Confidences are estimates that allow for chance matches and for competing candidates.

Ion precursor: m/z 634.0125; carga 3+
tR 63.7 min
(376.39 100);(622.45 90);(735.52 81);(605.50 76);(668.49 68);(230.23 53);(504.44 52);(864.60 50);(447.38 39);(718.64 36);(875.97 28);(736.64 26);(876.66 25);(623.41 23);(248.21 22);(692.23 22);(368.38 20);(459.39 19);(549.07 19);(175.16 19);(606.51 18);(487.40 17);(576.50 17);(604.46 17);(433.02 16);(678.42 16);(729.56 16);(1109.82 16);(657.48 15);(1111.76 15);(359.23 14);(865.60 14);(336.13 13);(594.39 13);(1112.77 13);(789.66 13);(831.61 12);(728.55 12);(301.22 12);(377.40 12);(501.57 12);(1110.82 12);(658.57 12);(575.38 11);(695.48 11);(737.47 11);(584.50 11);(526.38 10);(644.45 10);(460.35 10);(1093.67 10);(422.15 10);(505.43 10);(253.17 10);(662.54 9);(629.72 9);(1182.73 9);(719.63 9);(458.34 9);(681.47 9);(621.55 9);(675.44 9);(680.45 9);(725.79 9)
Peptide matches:
1) [+229.1629]-AASYIEC[+57.0215]SALTQK[+229.1629]	almost certain
Molecular formula: C77[13C]8H140N18[15N]2O26S | Error: -1.1 ppm | Matched intensity: 58% | Bonds covered: 11 of 12 | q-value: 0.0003 | Protein match: Rho-related GTP-binding protein RhoU (RHOU, Q7L0Q8) | Protein's organism: Homo sapiens | Order not shown by the fragments: A2-S3
Marked peaks: y1 376.39, y2 504.44, y3 605.50, y4 718.64, y5 789.66, y6 876.66, b1 301.22, b3 459.39, b3++ 230.23, b4 622.45, b5 735.52, b6 864.60, b6++ 433.02, b8 1111.76, b9 1182.73, y2-NH3 487.40, b4-H2O 604.46, b8-H2O 1093.67, y1 13C 377.40, y2 13C 505.43, y3 13C 606.51, b4 13C 623.41, y4 13C 719.63, b5 13C 736.64, b6 13C 865.60, b8 13C 1112.77

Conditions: organism=Homo sapiens. The enzyme used for digestion was trypsin. Acquisition: HCD on Orbitrap Fusion. The fragment scans are low resolution (about ±0.5 m/z).